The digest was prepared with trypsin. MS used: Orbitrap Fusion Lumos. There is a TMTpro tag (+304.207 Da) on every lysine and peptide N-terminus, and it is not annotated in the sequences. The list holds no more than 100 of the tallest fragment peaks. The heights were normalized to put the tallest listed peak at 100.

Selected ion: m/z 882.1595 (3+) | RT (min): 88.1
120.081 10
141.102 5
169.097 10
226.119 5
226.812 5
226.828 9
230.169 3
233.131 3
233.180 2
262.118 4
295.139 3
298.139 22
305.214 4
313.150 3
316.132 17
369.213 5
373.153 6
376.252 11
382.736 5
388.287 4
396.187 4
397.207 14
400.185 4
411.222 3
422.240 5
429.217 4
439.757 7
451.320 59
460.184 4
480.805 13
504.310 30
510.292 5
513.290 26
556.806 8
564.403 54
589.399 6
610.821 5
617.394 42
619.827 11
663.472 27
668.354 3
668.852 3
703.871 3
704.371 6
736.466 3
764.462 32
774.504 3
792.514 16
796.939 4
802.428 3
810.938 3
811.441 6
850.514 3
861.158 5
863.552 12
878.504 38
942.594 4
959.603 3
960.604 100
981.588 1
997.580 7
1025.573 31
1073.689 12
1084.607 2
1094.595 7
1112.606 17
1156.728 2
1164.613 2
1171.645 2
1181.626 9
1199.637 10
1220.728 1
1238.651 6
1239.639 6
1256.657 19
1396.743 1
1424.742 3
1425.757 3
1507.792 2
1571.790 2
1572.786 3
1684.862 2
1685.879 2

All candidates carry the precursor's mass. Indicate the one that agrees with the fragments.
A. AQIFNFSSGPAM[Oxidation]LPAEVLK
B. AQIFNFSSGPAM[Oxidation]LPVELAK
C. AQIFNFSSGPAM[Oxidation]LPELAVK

Candidate A. b and y ion matches: 21 for A, 18 for B and 18 for C.

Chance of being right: 99%
Fragment ions:
  120.081 Imm-F
  141.102 int. PA-CO
  169.097 int. PA
  226.119 int. GPA
  262.118 int. FN
  298.139 int. PAE
  305.214 tag ion
  313.150 int. SGPA
  316.132 int. PAM[Oxidation]
  373.153 int. GPAM[Oxidation]
  376.252 b1
  397.207 int. PAEV
  411.222 int. LPAE
  429.217 int. PAM[Oxidation]L
  451.320 y1
  480.805 y6++
  504.310 b2
  510.292 int. PAEVL
  564.403 y2
  589.399 a3
  617.394 b3
  663.472 y3
  736.466 a4
  764.462 b4
  774.504 y4-H2O
  792.514 y4
  850.514 a5
  863.552 y5
  878.504 b5
  942.594 y6-H2O
  960.604 y6
  997.580 a6
  1025.573 b6
  1073.689 y7
  1084.607 a7
  1094.595 b7-H2O
  1112.606 b7
  1156.728 y8-CH4SO
  1171.645 a8
  1181.626 b8-H2O
  1199.637 b8
  1220.728 y8
  1238.651 b9-H2O
  1239.639 b9-NH3
  1256.657 b9
  1424.742 b11
  1425.757 b11 isotope
  1507.792 b12-CH4SO
  1571.790 b12
  1572.786 b12 isotope
  1684.862 b13
  1685.879 b13 isotope